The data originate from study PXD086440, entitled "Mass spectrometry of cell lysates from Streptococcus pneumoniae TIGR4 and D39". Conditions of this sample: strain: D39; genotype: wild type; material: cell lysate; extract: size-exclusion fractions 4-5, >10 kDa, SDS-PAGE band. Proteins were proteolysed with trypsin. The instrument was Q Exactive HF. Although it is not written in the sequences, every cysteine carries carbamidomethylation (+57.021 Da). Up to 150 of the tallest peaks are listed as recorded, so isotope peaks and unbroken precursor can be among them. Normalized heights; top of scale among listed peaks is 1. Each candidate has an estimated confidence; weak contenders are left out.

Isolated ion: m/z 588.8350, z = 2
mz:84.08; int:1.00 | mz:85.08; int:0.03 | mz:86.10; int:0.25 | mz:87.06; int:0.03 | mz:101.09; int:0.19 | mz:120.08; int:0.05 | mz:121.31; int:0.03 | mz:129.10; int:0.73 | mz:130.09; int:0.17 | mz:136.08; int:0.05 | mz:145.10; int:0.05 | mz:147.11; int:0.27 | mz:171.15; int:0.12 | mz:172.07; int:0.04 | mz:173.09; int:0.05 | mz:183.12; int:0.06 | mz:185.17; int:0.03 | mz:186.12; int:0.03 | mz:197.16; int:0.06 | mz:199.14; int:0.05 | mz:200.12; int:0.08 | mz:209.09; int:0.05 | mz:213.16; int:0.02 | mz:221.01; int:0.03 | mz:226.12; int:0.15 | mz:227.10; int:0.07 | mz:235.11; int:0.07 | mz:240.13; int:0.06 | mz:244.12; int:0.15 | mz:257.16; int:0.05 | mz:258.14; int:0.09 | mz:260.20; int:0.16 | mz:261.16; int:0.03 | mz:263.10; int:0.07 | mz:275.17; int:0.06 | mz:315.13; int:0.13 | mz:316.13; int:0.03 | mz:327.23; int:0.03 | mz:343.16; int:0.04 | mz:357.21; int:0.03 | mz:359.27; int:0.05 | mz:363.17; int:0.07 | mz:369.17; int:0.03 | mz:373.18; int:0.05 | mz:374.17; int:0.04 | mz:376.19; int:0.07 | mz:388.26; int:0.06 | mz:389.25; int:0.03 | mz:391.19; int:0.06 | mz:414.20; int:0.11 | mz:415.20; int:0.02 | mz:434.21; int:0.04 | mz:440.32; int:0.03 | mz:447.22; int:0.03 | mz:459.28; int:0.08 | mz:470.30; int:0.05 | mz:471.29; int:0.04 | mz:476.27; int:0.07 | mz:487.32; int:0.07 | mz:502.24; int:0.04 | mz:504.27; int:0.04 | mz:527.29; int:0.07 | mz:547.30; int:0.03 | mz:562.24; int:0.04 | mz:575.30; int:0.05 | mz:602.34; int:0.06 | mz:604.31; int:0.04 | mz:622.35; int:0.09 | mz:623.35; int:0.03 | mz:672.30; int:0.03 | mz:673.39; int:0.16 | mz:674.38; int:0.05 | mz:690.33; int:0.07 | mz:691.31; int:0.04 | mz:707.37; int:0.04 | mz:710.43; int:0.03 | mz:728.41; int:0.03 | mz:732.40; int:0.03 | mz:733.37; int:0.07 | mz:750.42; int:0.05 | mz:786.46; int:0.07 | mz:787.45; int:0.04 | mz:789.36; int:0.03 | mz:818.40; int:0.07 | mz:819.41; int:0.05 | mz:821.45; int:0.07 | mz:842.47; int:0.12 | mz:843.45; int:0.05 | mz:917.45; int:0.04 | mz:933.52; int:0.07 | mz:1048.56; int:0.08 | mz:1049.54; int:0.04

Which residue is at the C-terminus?
Lysine, i.e. K.

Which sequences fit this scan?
{"KDFIADQVLK": "99%"}

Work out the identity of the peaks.
y1 147.11 | y2 260.20 | y3 359.27 | y4 487.32 | y5 602.34 | y6 673.39 | y7 786.46 | y8 933.52 | y9 1048.56 | b2 244.12 | b3 391.19 | b4 504.27 | b5 575.30 | b6 690.33 | b7 818.40 | b8 917.45 | y1-H2O 129.10 | y4-NH3 470.30 | b2-H2O 226.12 | b2-NH3 227.10 | b3-H2O 373.18 | b3-NH3 374.17 | internal-ADQ 315.13 | internal-DFI 376.19 | internal-ADQV 414.20 | internal-DFIA 447.22 | imm(K-NH3) 84.08 | imm(L/I) 86.10 | imm(F) 120.08 | internal-ADQ iso1 316.13 | internal-ADQV iso1 415.20
Likely co-fragmented peptide: KVVISGSGNVAQYALQK (3+, m/z 588.00): y2 275.17 | y3 388.26 | b4 440.32 | y5 622.35 | y7 821.45 | b9 842.47